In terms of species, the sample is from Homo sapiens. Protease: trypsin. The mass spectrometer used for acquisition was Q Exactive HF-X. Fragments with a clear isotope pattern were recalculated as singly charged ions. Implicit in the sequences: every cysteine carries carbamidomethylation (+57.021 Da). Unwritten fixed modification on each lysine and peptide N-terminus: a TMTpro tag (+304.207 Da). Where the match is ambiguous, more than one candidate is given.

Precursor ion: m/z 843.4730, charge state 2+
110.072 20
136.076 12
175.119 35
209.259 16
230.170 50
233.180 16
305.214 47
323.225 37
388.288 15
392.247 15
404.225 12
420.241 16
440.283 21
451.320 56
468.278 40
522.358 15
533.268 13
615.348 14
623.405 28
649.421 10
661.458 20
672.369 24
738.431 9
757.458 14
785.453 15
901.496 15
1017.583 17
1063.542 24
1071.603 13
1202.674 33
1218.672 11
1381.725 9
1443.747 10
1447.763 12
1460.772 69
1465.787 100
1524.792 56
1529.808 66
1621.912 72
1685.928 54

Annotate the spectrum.
136.076 (imm(Y)) | 305.214 (intact tag) | 440.283 (a1) | 451.320 (y1) | 468.278 (b1) | 522.358 (y2) | 615.348 (b2) | 623.405 (y3) | 672.369 (b3) | 738.431 (y4) | 757.458 (a4) | 785.453 (b4) | 901.496 (y5) | 1063.542 (b6) | 1071.603 (y7) | 1218.672 (y8)

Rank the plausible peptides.
* YFGIYDTAK [very strong]

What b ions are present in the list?
b1, b2, b3, b4 and b6.

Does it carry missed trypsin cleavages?
No missed sites.

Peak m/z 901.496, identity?
The identity of the m/z 901.496 peak is y5: the last 5 residues (YDTAK), charge 1+.

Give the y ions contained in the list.
y1, y2, y3, y4, y5, y7 and y8.